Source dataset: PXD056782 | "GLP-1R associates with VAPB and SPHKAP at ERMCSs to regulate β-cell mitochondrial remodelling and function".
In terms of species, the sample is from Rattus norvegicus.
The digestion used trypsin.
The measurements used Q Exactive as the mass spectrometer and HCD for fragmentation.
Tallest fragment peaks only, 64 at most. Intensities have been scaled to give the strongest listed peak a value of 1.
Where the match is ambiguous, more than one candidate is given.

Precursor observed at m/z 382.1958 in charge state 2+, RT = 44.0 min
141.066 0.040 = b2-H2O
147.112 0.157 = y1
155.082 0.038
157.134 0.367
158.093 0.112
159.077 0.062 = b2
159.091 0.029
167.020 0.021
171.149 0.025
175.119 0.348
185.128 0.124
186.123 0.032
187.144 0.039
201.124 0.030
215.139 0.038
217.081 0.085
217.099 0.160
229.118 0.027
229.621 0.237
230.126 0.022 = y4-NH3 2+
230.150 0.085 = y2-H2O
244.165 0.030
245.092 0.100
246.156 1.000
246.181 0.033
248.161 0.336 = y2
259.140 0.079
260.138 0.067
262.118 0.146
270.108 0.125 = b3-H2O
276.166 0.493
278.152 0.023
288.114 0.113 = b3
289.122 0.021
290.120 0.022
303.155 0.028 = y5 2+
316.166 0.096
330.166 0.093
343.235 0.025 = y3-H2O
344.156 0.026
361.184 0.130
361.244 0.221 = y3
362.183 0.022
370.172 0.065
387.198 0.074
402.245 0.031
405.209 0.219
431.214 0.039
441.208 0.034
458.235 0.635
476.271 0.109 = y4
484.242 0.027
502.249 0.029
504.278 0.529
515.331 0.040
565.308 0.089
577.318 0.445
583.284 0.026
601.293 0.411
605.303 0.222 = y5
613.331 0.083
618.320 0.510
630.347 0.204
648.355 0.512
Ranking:
  GTEDITK [strong, 95%]
Calculated mass: 762.3759 Da; Cleavages seen: 5 of 6; Neutral mass: 762.377 Da